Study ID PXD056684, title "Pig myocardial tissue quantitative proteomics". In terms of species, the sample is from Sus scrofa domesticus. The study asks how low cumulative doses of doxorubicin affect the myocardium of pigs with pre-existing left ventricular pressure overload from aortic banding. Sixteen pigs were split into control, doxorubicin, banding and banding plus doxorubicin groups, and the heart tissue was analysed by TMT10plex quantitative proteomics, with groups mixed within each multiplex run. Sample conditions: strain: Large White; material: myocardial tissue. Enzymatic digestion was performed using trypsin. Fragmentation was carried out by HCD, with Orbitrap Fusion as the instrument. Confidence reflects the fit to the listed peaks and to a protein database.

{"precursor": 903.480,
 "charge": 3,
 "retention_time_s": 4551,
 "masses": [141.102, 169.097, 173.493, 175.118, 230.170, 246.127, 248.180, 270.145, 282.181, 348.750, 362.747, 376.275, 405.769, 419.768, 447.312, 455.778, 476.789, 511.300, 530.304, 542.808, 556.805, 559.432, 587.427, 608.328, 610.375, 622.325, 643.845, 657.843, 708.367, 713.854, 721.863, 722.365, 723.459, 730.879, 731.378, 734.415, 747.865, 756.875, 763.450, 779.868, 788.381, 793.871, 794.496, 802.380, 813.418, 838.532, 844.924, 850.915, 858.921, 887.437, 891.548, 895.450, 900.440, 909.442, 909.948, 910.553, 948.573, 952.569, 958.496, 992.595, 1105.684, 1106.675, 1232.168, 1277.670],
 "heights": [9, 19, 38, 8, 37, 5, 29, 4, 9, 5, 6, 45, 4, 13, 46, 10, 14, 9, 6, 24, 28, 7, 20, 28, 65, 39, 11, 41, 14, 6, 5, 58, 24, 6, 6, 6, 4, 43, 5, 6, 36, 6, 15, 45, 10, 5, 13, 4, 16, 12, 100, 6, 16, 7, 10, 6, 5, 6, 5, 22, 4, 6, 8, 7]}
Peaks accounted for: 376.275 (y(1)), 447.312 (y(2)), 610.375 (y(3)), 723.459 (y(4)), 794.496 (y(5)), 891.548 (y(6)), 992.595 (y(7)), 1105.684 (y(8)), 587.427 (b(1)), 362.747 (b(2)²⁺), 838.532 (b(3)), 419.768 (b(3)²⁺), 952.569 (b(4)), 476.789 (b(4)²⁺), 556.805 (b(5)²⁺), 622.325 (b(6)²⁺), 657.843 (b(7)²⁺), 722.365 (b(8)²⁺), 802.380 (b(9)²⁺), 858.921 (b(10)²⁺), 909.442 (b(11)²⁺), 713.854 (b(8)-NH3²⁺), 793.871 (b(9)-NH3²⁺), 900.440 (b(11)-H2O²⁺), 559.432 (a(1)), 141.102 (int. PA-CO), 169.097 (int. PA), 270.145 (int. TPA), 282.181 (int. PAI), 230.170 (cleaved tag), 909.948 (b(11)²⁺+i)
First choice: (tmt)-K(tmt)HNNC(cam)MAEC(cam)LTPAIYAK(tmt) (prob. 0.99)
Modified residues: a TMT 6/10/11-plex tag on the N-terminus, a TMT 6/10/11-plex tag on K1, carbamidomethylation on C5, carbamidomethylation on C9 and a TMT 6/10/11-plex tag on K17 | Elemental formula: C109[13C]12H197N28[15N]3O32S3 | Monoisotopic mass: 2707.4217 Da | Explained intensity: 66% | Bond coverage: 16 of 16 | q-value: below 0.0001